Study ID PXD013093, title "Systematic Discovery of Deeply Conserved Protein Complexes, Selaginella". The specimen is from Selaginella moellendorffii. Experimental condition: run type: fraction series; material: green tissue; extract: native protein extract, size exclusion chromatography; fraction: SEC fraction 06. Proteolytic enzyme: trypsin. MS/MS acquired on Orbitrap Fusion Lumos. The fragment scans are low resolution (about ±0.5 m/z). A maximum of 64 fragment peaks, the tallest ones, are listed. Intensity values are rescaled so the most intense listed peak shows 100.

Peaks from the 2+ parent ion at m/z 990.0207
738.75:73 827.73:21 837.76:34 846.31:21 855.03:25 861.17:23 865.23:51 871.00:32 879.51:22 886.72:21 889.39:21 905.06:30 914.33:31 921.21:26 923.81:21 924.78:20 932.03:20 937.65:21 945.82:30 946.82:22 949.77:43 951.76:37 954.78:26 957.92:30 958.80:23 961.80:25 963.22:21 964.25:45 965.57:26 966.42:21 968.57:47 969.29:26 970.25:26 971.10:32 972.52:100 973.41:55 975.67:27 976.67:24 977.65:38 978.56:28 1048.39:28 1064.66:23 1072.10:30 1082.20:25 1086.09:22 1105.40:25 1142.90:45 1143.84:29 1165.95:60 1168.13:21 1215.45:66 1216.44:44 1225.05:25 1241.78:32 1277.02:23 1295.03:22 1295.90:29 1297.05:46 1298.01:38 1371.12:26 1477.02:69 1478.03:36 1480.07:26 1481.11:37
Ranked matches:
1) ATVVEGQETNIVTDYVLK | 90%
Mods: none; Calculated monoisotopic mass: 1978.0259 Da; Error: +0.5 ppm; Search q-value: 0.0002; Protein match: ATP-binding cassette transporter (SmABCG15, D8SJZ1); Position in protein: 274-291; Protein's organism: Selaginella moellendorffii; Measured neutral mass: 1978.027 Da
Peak assignments: 738.75 (y6) | 837.76 (y7) | 954.78 (y17(2+)) | 1064.66 (y9) | 1142.90 (b11) | 1143.84 (b11 13C) | 1165.95 (y10) | 1241.78 (b12) | 1295.03 (y11) | 1480.07 (y13)